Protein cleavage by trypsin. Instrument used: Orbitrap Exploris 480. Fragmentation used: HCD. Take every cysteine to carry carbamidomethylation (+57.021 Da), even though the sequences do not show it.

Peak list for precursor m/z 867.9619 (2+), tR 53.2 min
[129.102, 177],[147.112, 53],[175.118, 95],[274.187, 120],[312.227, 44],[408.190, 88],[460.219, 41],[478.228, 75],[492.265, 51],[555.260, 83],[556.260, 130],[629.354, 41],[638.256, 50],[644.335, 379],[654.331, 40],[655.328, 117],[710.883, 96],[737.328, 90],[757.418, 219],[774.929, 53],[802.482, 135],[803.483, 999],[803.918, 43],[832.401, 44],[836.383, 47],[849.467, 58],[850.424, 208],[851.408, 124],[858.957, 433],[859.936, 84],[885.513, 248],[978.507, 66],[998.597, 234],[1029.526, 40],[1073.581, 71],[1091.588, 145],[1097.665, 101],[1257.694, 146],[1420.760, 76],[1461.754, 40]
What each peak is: y1 +R (175.118), y2 +V (274.187), y6 (644.335), y7 +L (757.418), y8 +K (885.513), y9 +I (998.597), y10 +V (1097.665), y11 +C (1257.694), y11++ (629.354), y12 +Y (1420.760), y12++ (710.883), y13++ +K (774.929), b4 (478.228), b5 +C (638.256), b6 +V (737.328), b8 +IK (978.507), b9 +L (1091.588), b4-H2O (460.219), b7-H2O (832.401), b9-H2O (1073.581), precursor-H2O++ (858.957)
Candidate: EGKYCVIKLPSGEVR
Estimated confidence: very high, 99%
Molecular formula: C76H127N21O23S; Monoisotopic mass: 1733.9134 Da; Mass error: -2.4 ppm; Matched intensity: 52%; Bond coverage: 10 of 14; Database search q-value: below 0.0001; Observed mass: 1733.909 Da; Residues whose order the peaks leave open: E1-G2, P10-E13